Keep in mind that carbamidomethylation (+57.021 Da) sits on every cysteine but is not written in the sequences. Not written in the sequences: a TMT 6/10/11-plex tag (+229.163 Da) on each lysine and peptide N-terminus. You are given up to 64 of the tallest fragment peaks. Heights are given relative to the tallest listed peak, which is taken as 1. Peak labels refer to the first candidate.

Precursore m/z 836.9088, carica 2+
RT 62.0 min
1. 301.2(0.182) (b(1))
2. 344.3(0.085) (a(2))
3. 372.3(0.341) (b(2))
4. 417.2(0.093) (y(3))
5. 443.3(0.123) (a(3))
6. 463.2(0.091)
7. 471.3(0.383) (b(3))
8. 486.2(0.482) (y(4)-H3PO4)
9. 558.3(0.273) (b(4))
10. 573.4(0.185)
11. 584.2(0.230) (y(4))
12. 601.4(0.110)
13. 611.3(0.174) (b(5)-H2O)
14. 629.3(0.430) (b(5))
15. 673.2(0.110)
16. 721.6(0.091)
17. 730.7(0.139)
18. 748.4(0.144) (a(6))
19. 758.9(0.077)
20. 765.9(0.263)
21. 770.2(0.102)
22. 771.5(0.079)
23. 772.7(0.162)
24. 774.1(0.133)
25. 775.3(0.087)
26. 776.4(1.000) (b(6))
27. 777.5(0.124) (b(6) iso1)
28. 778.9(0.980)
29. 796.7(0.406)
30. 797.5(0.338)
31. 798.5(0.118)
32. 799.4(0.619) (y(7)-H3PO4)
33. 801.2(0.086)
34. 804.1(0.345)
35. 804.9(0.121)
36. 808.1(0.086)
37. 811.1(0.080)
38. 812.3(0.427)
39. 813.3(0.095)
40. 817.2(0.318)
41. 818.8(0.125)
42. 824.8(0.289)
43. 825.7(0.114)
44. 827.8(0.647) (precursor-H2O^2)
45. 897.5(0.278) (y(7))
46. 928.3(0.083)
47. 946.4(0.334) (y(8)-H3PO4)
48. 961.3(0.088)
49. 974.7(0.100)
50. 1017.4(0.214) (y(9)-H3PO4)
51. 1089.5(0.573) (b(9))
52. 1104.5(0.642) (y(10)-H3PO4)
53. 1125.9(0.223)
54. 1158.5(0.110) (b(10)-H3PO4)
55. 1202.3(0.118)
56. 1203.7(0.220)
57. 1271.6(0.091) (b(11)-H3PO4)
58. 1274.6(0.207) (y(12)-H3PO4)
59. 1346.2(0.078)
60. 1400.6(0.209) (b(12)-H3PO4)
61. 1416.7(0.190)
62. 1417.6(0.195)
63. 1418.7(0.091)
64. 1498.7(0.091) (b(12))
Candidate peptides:
#1 AAVSAFPTDS(+79.97)LER - 99%
Calculated mass: 1671.8072 Da
Precursor error: -2.5 ppm
Share of listed intensity explained: 54%
Cleavages seen: 9 of 12
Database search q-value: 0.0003
Source protein: Insulin receptor substrate 4 (IRS4, O14654)
Position in protein: 1098-1110
Species: Homo sapiens
Neutral mass: 1671.803 Da
Residues whose order the peaks leave open: P7-D9, L11-E12

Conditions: This sample is of Homo sapiens origin. Digestion of the proteins employed trypsin. Peptides were fragmented with CID and the spectra were recorded on Orbitrap Fusion Lumos. Fragment masses are of low resolution, good to about 0.5 m/z.